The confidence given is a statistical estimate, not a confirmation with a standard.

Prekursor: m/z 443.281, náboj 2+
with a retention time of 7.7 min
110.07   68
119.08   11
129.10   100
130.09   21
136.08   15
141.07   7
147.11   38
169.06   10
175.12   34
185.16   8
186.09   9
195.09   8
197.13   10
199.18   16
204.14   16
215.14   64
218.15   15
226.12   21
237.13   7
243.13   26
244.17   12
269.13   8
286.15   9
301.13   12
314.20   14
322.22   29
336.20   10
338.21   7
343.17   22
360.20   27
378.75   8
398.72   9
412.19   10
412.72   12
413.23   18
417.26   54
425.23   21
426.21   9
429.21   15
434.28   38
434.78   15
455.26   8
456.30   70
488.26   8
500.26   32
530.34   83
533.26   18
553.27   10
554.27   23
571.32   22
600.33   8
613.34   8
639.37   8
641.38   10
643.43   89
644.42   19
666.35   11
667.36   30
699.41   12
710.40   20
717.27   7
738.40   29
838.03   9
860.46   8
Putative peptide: EIIIKNR - 95%
Formula: C39H72N12O11 | Share of listed intensity explained: 27% | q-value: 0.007 | From protein: Phosphocarrier protein HPr (DEACI_2011, A0A8S0XYL3) | Organism: Acididesulfobacillus acetoxydans | Residues the ladder does not order: E1-I2, K5-N6
Labelled peaks: 175.12: y1 +R | 417.26: y3 +KN | 530.34: y4 +I | 643.43: y5 +I | 322.22: y5++ | 243.13: b2 +EI | 338.21: b3-H2O | 215.14: a2

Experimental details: Sample species: Acididesulfobacillus acetoxydans. Sample details: strain: DSM 29876; material: cells; medium: anoxic basal medium with glycerol and yeast extract; time: mid-exponential phase; treatment: nitrate as electron acceptor (20 mM nitrate). The protease used was trypsin. Mass spectrometer: Orbitrap Exploris 480. Fragmentation method: HCD.